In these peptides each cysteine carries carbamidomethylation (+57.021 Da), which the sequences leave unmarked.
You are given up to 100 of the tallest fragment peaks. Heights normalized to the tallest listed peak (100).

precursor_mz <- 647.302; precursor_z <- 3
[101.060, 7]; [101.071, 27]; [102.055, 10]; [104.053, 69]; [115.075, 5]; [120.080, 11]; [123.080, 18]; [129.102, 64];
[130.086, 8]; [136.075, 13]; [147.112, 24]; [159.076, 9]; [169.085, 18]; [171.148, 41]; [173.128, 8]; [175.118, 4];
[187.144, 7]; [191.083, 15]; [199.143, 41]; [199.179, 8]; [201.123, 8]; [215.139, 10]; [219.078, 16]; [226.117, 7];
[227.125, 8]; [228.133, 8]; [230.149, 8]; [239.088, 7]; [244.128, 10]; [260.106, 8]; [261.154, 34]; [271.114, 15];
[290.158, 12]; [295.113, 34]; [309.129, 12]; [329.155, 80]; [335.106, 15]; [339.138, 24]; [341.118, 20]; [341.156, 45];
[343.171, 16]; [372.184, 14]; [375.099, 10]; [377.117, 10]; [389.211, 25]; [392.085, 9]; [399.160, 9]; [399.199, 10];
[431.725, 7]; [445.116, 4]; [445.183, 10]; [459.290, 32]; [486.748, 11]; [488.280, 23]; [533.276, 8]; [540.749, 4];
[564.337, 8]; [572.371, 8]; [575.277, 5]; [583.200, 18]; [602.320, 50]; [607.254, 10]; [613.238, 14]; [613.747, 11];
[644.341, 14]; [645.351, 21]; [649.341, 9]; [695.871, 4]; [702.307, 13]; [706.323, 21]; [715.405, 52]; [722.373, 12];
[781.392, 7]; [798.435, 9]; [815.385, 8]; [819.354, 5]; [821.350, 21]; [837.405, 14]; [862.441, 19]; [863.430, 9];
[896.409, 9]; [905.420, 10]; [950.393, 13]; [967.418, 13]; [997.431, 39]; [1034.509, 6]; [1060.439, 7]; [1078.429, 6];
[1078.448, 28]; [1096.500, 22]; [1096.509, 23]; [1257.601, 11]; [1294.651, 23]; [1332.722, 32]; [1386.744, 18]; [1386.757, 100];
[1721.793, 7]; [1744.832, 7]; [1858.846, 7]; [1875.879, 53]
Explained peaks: 101.071 is imm(Q) | 102.055 is imm(E) | 104.053 is imm(M) | 129.102 is y1-H2O | 130.086 is y1-NH3 | 147.112 is y1 | 191.083 is a2 | 219.078 is b2 | 244.128 is y2-NH3 | 261.154 is y2 | 372.184 is y3-NH3 | 389.211 is y3 | 431.725 is y7^2+ | 488.280 is y4 | 602.320 is y5 | 607.254 is b5 | 613.238 is b10^2+ | 706.323 is b6 | 715.405 is y6 | 821.350 is b7 | 862.441 is y7 | 896.409 is y15-NH3^2+ | 950.393 is b8 | 1060.439 is b9-H2O | 1078.448 is b9 | 1721.793 is y14 | 1744.832 is y15-CH4SO
Best match: MSMKEVDEQM(+15.99)LNVQNK
Estimated confidence: confident, 99%
Elemental formula: C78H134N22O29S3
Bond coverage: 12 of 15
Residues the ladder does not order: M1-S2, M3-E5

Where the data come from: Species in the dataset: Homo sapiens and Mus musculus. Conditions of this sample: method: HCD, Orbitrap MS/MS peak list (MaxQuant). The protease here was trypsin. These are deconvoluted peaks, so an ion of higher charge, the precursor included, can appear at its 1+ m/z.